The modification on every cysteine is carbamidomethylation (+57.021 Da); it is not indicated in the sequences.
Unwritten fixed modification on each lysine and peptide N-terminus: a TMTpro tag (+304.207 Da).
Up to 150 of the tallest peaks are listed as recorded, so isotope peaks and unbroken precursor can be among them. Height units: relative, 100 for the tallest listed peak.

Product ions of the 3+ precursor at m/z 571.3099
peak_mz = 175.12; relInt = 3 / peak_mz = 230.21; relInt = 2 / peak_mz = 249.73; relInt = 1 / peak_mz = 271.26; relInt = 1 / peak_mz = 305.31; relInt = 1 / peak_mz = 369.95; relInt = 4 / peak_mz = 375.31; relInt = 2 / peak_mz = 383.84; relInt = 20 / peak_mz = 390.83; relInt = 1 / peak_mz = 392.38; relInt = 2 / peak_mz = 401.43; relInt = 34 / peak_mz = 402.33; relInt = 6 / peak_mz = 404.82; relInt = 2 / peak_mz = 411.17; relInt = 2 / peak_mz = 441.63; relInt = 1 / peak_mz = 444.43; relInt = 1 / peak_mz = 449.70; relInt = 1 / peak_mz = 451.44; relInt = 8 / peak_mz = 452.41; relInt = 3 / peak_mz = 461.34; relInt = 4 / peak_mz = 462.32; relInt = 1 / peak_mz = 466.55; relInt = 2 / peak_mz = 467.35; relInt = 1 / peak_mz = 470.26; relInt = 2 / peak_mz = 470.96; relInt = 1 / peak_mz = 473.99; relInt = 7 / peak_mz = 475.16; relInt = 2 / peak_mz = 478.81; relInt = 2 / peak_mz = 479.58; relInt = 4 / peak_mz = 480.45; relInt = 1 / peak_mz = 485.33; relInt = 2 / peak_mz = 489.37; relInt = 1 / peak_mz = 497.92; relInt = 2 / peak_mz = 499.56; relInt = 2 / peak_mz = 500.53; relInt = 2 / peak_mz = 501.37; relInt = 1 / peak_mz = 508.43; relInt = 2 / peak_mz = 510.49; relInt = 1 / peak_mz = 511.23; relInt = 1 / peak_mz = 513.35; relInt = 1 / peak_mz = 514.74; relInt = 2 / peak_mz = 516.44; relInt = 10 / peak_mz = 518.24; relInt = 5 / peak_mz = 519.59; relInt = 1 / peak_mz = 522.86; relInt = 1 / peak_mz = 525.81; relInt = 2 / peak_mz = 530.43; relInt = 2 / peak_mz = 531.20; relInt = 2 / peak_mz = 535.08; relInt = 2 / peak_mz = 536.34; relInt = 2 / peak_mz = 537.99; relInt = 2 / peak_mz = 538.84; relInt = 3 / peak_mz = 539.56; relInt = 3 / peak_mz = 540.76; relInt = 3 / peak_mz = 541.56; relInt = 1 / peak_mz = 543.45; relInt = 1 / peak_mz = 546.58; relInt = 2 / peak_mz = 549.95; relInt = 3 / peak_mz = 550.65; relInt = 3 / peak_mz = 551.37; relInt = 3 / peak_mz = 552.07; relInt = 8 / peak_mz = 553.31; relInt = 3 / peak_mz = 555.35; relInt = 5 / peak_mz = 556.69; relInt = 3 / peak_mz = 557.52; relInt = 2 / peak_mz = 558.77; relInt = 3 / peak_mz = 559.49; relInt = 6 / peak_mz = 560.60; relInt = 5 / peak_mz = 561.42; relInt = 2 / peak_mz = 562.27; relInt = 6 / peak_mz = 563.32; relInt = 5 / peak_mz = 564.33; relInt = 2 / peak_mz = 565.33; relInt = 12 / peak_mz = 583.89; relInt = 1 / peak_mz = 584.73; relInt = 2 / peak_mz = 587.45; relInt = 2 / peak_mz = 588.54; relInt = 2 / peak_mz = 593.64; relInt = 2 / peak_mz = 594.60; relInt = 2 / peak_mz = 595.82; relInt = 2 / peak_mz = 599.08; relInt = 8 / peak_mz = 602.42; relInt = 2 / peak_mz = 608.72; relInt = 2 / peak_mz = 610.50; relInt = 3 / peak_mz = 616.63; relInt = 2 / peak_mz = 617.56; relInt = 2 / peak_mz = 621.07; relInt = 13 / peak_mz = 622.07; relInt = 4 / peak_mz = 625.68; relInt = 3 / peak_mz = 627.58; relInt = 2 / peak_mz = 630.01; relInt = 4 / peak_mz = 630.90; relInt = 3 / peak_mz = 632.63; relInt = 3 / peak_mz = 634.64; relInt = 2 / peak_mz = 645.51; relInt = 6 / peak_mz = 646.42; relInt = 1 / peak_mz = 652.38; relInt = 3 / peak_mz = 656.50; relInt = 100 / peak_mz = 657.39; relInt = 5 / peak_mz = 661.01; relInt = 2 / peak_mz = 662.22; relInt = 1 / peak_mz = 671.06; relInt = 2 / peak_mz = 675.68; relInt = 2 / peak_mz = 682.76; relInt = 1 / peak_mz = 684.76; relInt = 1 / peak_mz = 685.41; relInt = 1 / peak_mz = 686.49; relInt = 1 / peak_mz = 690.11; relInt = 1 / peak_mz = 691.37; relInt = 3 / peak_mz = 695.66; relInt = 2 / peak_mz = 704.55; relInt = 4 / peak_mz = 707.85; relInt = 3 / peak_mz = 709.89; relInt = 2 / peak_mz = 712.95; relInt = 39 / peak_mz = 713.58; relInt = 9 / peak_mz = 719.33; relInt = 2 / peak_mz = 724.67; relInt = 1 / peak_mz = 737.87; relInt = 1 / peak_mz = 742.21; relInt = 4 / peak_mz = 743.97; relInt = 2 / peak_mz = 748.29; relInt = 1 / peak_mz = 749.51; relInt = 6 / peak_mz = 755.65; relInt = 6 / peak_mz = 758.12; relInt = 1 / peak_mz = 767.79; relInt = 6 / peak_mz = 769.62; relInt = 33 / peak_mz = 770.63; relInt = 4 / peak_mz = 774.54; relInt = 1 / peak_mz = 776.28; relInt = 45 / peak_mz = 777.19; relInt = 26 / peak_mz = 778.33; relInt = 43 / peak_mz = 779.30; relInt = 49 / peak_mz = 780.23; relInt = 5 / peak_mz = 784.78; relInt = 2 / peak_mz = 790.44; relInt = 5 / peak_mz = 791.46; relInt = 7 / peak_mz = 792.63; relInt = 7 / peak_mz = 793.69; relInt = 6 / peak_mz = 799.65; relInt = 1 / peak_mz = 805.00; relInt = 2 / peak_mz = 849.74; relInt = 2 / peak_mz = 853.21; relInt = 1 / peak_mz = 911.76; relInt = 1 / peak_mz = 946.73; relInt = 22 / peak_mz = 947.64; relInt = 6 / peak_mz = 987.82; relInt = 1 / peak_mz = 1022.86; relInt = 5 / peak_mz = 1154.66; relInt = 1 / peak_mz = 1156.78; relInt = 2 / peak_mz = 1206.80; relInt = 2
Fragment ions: 175.12 [y1+ +R]; 401.43 [y3+ +II]; 516.44 [y4+ +D]; 645.51 [y5+ +E]; 946.73 [y8+ +PGF]; 473.99 [y8++]; 552.07 [y9++ +R]; 617.56 [y10++ +M]; 661.01 [y11++ +S]; 610.50 [b3+ +SSM]; 383.84 [b4++ +R]; 599.08 [b8++]; 656.50 [b9++ +D]; 712.95 [b10++ +I]; 769.62 [b11++ +I]; 451.44 [a2+]; 565.33 [precursor-H2O+++]; 402.33 [y3+ iso1]; 646.42 [y5+ iso1]; 947.64 [y8+ iso1]
Match: SSMRPGFEDIIR, 99%
Mods: only the fixed ones
Chemical formula: C68[13C]7H123N19[15N]2O22S
Theoretical neutral mass: 1710.9048 Da
Error: +1.8 ppm
Share of listed intensity explained: 40%
Protein's organism: Homo sapiens
Observed mass: 1710.908 Da
Residues the ladder does not order: P5-F7

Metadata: The sample is from Homo sapiens. Conditions of this sample: strain: Ramos; material: cells. Proteolysis was carried out with trypsin. Fragmentation type: CID. Fragment m/z values are accurate only to about 0.5.